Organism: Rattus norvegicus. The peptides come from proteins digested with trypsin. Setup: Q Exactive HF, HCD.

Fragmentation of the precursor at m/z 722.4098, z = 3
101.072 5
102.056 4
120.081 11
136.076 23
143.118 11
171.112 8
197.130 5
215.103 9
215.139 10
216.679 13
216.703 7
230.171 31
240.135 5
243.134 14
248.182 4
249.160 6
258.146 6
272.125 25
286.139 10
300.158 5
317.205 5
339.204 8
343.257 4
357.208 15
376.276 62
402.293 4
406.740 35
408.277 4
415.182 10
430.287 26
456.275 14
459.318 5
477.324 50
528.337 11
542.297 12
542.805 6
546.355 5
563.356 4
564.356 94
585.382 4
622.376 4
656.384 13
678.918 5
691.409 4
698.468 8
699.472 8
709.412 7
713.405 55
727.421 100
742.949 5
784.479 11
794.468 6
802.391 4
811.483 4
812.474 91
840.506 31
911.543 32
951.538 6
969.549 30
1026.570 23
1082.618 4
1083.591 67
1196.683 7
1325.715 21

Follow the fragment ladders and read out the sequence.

Charge 3+ and m/z 722.4098 put the neutral mass of the precursor at 2164.208 Da.

y series, read from the C-terminus, starting from water plus a proton (19.018):
y1 376.276: +357.258 = K(+229.16)
y2 477.324: +101.048 = T
y3 564.356: +87.032 = S
y4 727.421: +163.065 = Y
y5 840.506: +113.085 = L/I
y6 969.549: +129.043 = E
Step from the final y ion to the whole peptide (MH+): 1195.67 = a stretch of undetermined residues

Start at 1.007 (a proton) and follow the b series from the N-terminus:
b1 317.205: +316.198 = S with the terminal +229.16
b2 430.287: +113.082 = L/I
b4 656.384: +226.097 = a gap that fits E + P (order open)
b5 713.405: +57.021 = G
b6 812.474: +99.069 = V
b7 911.543: +99.069 = V
b8 1026.570: +115.027 = D
b9 1083.591: +57.021 = G
b10 1196.683: +113.092 = L/I
b11 1325.715: +129.032 = E

That gives (tmt)-SL{226.097}GVVDGLELYSTK(tmt); these steps do not settle the rest. Mass does not tell L from I, so L stands for either.

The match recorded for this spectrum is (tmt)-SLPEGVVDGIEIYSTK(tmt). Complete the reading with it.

226.097 = PE (calculated 226.095)
Peptide mass: 2164.203 Da (calculated).

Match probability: 99%
Marked peaks: 376.276 y1 +K(tmt), 477.324 y2 +T, 564.356 y3 +S, 727.421 y4 +Y, 840.506 y5 +I, 969.549 y6 +E, 317.205 b1 +(tmt)-S, 430.287 b2 +L, 656.384 b4 +PE, 713.405 b5 +G, 812.474 b6 +V, 911.543 b7 +V, 1026.570 b8 +D, 1083.591 b9 +G, 1196.683 b10 +I, 1325.715 b11 +E, 459.318 y2-H2O, 709.412 y4-H2O, 951.538 y6-H2O, 794.468 b6-H2O, 402.293 a2, 784.479 a6, 143.118 internal-GI-CO, 171.112 internal-GI, 215.103 internal-VD, 215.139 internal-IE-CO, 243.134 internal-IE, 272.125 internal-VDG, 286.139 internal-EGV, 300.158 internal-GIE, 415.182 internal-DGIE, 102.056 imm E, 136.076 imm Y, 230.171 tag ion